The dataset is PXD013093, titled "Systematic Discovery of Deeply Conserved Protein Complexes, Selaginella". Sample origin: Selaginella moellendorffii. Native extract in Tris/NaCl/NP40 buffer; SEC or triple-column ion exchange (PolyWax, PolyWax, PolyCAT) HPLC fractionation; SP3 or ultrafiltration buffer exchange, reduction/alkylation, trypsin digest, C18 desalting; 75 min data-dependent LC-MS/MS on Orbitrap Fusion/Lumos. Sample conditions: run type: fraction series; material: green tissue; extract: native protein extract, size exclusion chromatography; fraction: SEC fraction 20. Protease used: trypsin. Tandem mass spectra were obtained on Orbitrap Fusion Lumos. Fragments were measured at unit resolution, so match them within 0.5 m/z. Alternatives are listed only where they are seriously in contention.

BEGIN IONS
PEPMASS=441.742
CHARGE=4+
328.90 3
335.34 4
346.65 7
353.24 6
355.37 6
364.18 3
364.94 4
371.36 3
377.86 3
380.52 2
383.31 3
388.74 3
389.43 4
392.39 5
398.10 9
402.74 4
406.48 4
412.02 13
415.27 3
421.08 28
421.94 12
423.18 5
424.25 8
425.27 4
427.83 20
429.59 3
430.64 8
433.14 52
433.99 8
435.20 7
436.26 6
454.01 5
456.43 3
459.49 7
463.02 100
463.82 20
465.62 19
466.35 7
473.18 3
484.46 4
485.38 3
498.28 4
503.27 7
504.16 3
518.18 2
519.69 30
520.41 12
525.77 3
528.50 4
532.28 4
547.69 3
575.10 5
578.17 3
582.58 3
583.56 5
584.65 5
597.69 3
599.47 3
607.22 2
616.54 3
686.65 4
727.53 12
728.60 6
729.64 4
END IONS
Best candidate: EQILDQLGLVSFHHK
Assignment confidence: 0.95
Calculated monoisotopic mass: 1762.9366 Da; Bonds covered: 4 of 14; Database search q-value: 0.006; Precursor neutral mass: 1762.939 Da; Residues whose order the peaks leave open: E1-I3, D5-Q6, G8-K15
Ion assignments: 421.08 y3 or b7++, 427.83 y11+++, 463.02 y8++, 465.62 y12+++, 519.69 y9++, 727.53 b6, 728.60 b6 iso1